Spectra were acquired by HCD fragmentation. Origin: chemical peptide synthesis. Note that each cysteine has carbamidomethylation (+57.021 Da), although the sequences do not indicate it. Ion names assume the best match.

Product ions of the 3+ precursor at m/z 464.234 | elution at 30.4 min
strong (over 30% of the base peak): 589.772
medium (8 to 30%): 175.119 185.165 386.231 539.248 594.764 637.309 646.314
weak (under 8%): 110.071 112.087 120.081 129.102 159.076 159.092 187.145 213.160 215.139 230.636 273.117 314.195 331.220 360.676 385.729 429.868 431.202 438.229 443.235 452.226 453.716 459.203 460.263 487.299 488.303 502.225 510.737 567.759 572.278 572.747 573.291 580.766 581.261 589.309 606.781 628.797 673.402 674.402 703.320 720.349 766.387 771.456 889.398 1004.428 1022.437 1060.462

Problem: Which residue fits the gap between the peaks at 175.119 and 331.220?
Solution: The distance between the peaks is 156.101, which fits the residue mass of arginine (R), 156.101.

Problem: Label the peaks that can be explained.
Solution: y1 +R 175.119, y2 +R 331.220, y3 +E 460.263, y3²⁺ 230.636, y4 +E 589.309, y5 +M 720.349, y5²⁺ 360.676, y6²⁺ +W 453.716, y7²⁺ +N 510.737, y8²⁺ +G 539.248, y9²⁺ +T 589.772, y10²⁺ +L 646.314, b2 +VL 213.160, y2-NH3 314.195, y3-NH3 443.235, y4-NH3 572.278, y5-NH3 703.320, y6-NH3 889.398, y7-NH3²⁺ 502.225, y9-H2O²⁺ 580.766, y9-NH3²⁺ 581.261, y10-H2O²⁺ 637.309, a2 185.165, internal-TG 159.076, internal-LT-CO 187.145, internal-LT 215.139, imm(R-NH3) 112.087, imm(W) 159.092

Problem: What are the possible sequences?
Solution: VLTGNWMEERR
ID confidence: 99%

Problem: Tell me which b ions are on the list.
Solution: b2.

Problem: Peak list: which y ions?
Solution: y1, y2, y3, y4, y5, y6, y7, y8, y9 and y10.